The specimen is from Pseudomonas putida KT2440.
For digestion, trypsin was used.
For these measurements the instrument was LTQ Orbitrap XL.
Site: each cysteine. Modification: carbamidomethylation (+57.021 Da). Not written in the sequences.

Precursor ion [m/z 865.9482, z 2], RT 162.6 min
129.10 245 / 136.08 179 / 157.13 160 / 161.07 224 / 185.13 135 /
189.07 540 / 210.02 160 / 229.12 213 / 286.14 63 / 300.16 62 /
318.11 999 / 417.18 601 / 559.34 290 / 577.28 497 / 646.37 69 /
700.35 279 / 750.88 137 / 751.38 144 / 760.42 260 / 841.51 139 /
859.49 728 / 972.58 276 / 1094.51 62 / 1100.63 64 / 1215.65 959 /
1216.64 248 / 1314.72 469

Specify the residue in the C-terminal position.
K (lysine).

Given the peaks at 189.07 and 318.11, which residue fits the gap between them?
Gap of 129.04 observed, consistent with residue mass 129.04 for glutamate (E).

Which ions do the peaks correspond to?
559.34: y5
646.37: y6 +S
760.42: y7 +N
859.49: y8 +V
972.58: y9 +I
1100.63: y10 +Q
1215.65: y11 +D
1314.72: y12 +V
189.07: b2 +GM
318.11: b3 +E
417.18: b4 +V
129.10: y1-H2O
161.07: a2
229.12: internal-EV
286.14: internal-SPT
300.16: internal-PTT

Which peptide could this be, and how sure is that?
GMEVVDQIVNSPTTIK (99%)

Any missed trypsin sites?
No missed cleavages.

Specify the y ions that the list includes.
y5, y6, y7, y8, y9, y10, y11 and y12.